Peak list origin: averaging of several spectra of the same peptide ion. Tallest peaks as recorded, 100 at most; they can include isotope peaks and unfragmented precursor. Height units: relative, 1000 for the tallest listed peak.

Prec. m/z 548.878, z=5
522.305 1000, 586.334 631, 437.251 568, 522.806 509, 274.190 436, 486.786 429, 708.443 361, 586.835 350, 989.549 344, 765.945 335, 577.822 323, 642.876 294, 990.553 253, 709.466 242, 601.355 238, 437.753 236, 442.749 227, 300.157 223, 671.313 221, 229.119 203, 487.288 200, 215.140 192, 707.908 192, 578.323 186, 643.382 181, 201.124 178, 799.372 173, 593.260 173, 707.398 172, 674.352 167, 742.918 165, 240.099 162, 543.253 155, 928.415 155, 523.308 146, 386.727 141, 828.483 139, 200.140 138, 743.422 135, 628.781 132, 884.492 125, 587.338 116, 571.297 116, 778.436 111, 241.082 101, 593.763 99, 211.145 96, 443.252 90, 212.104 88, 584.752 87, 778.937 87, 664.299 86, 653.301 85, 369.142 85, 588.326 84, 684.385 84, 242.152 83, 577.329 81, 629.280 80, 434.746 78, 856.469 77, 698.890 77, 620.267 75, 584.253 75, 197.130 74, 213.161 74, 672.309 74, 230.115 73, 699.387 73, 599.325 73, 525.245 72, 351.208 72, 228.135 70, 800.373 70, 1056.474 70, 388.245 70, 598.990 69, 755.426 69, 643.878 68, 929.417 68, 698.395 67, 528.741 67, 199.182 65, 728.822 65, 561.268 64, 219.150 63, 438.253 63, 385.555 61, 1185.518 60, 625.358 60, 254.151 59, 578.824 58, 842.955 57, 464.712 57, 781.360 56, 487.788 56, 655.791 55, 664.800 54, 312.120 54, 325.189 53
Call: ERQEQQEQEAAELQAVTAIAEGRR [very high]
Formula: C111H186N38O43; Monoisotopic mass: 2739.3536 Da; Bond coverage: 17 of 23; Protein: DNA-directed RNA polymerase subunit omega (rpoZ, P0A800); Residues: 68-91
Peak identities: 388.245 [y3] | 588.326 [y5] | 351.208 [y6++] | 386.727 [y7++] | 437.251 [y8++] | 486.786 [y9++] | 522.305 [y10++] | 586.334 [y11++] | 642.876 [y12++] | 707.398 [y13++] | 742.918 [y14++] | 778.436 [y15++] | 842.955 [y16++] | 543.253 [b4] | 671.313 [b5] | 799.372 [b6] | 928.415 [b7] | 464.712 [b7++] | 1056.474 [b8] | 528.741 [b8++] | 1185.518 [b9] | 593.260 [b9++] | 628.781 [b10++] | 664.299 [b11++] | 728.822 [b12++] | 571.297 [y5-NH3] | 684.385 [y6-NH3] | 755.426 [y7-NH3] | 856.469 [y8-NH3] | 577.329 [y11-H2O++] | 577.822 [y11-NH3++] | 698.395 [y13-H2O++] | 698.890 [y13-NH3++] | 525.245 [b4-H2O] | 653.301 [b5-H2O] | 781.360 [b6-H2O] | 584.253 [b9-H2O++] | 584.752 [b9-NH3++] | 620.267 [b10-NH3++] | 655.791 [b11-NH3++] | 201.124 [internal VT] | 242.152 [internal LQ] | 437.753 [y8++ isotope] | 438.253 [y8++ 2nd isotope] | 487.288 [y9++ isotope] | 487.788 [y9++ 2nd isotope] | 522.806 [y10++ isotope] | 523.308 [y10++ 2nd isotope] | 578.323 [y11-NH3++ isotope] | 578.824 [y11-NH3++ 2nd isotope] | 586.835 [y11++ isotope] | 587.338 [y11++ 2nd isotope] | 593.763 [b9++ isotope] | 629.280 [b10++ isotope] | 643.382 [y12++ isotope] | 643.878 [y12++ 2nd isotope] | 664.800 [b11++ isotope] | 672.309 [b5 isotope] | 699.387 [y13-NH3++ isotope] | 707.908 [y13++ isotope] | 743.422 [y14++ isotope] | 778.937 [y15++ isotope] | 800.373 [b6 isotope] | 929.417 [b7 isotope]

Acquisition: The specimen is from Escherichia coli. How were the ions fragmented? By HCD.